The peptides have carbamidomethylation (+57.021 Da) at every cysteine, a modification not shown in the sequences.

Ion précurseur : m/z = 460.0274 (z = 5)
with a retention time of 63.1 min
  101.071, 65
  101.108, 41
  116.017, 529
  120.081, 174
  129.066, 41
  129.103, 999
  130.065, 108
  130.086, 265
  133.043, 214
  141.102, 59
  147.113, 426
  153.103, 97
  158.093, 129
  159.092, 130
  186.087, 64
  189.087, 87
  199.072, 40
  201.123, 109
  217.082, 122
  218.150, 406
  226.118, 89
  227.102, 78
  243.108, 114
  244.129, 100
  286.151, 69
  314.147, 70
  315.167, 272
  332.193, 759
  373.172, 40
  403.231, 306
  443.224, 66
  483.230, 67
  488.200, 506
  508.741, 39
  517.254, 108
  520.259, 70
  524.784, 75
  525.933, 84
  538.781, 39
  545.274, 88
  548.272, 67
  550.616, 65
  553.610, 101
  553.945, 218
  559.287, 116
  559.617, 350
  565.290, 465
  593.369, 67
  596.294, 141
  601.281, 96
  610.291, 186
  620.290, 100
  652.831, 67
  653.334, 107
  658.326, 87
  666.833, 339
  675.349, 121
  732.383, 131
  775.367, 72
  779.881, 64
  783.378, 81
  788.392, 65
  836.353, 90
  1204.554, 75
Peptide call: KDEDLFREWLKDTCGANAK
P(correct): 0.99
Error: +2.3 ppm
Intensity explained: 71%
Protein match: Barrier-to-autointegration factor (BANF1, O75531)
Organism: Homo sapiens
Measured neutral mass: 2295.101 Da
Annotated peaks: 147.113 [y1] | 218.150 [y2] | 332.193 [y3] | 403.231 [y4] | 620.290 [y6] | 836.353 [y8] | 244.129 [b2] | 373.172 [b3] | 488.200 [b4] | 601.281 [b5] | 517.254 [b8++] | 610.291 [b9++] | 666.833 [b10++] | 788.392 [b12++] | 525.933 [b12+++] | 559.617 [b13+++] | 129.103 [y1-H2O] | 130.086 [y1-NH3] | 201.123 [y2-NH3] | 315.167 [y3-NH3] | 443.224 [y5-NH3] | 226.118 [b2-H2O] | 227.102 [b2-NH3] | 508.741 [b8-NH3++] | 658.326 [b10-NH3++] | 779.881 [b12-NH3++] | 101.108 [a1] | 101.071 [int(GA-CO)] | 129.066 [int(GA)] | 158.093 [int(AN-CO)] | 186.087 [int(AN)] | 189.087 [int(DT-CO)] | 199.072 [int(DT-H2O)] | 217.082 [int(DT)] | 243.108 [int(GAN)] | 286.151 [int(RE)] | 314.147 [int(GANA)] | 120.081 [imm F] | 133.043 [imm C(cam)] | 159.092 [imm W]

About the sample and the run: Sample from Homo sapiens. Sample details: extract: whole proteome; method: triplex SILAC (light/medium/heavy), basic reversed-phase fractionation, Q Exactive; silac mix: light DMSO, medium lenalidomide 1 uM, heavy lenalidomide 10 uM; fraction: 10. The peptides come from proteins digested with trypsin. Acquired with HCD fragmentation.